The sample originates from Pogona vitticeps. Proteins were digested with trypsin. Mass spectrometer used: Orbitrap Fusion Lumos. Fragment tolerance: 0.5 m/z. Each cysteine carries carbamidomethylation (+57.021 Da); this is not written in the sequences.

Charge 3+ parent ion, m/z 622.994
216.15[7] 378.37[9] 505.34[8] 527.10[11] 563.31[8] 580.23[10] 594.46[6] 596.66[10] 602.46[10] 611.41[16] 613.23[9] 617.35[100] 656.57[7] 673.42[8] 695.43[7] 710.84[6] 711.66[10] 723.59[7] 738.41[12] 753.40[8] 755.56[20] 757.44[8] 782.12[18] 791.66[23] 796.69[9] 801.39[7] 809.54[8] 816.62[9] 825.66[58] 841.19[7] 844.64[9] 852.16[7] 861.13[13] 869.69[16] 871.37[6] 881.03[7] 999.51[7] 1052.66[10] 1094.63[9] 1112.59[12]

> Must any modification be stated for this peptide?
No, none to report.

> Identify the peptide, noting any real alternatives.
  EGVATRQEQIHITQEK - secure

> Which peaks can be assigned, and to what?
  378.37 y6(2+)
  505.34 y4
  563.31 y9(2+)
  580.23 y15(3+)
  617.35 p-H2O(3+)
  723.59 b13-H2O(2+)
  738.41 y6-NH3
  755.56 y6
  791.66 y13(2+)
  796.69 b14(2+)
  841.19 y14(2+)
  852.16 b15-H2O(2+)
  861.13 b15(2+)
  869.69 y15(2+)
  871.37 b8
  999.51 b9
  1094.63 b10-H2O
  1112.59 b10

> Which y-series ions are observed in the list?
y4, y6, y9, y13, y14 and y15.

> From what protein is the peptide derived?
Titin (TTN, A0ABM5EUM0), residues 503 to 518.